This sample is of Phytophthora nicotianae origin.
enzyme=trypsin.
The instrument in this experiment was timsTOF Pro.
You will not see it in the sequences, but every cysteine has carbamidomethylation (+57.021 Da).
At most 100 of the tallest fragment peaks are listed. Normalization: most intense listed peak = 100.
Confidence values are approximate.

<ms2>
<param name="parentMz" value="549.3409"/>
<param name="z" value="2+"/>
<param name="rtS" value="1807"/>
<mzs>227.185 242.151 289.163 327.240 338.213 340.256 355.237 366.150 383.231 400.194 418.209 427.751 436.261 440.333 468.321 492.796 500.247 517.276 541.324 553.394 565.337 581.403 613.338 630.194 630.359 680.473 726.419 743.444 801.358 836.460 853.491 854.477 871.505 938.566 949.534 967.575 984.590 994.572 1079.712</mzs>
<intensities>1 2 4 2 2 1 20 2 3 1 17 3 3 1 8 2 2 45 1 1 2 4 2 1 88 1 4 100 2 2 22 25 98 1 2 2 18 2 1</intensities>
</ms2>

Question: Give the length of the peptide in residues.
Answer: 9 residues.

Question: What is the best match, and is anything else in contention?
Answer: LLQLLVENR
How sure: 99%
Runners-up: -

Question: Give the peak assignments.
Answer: 743.44 is y(6), 871.51 is y(7), 630.36 is y(5), 517.28 is y(4), 854.48 is y(7)-NH3, 853.49 is y(7)-H2O, 355.24 is b(3), 984.59 is y(8), 418.21 is y(3), 468.32 is b(4), 289.16 is y(2), 726.42 is y(6)-NH3, 581.40 is b(5), 436.26 is y(7)^2+, 500.25 is y(4)-NH3, 327.24 is a(3), 492.80 is y(8)^2+, 613.34 is y(5)-NH3, 242.15 is internal-LQ, 967.58 is y(8)-NH3, 338.21 is b(3)-NH3, 680.47 is b(6), 400.19 is y(3)-H2O

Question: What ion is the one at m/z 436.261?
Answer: m/z: 436.261 | Ion: y(7)^2+ | Description: the last 7 residues (QLLVENR), charge 2+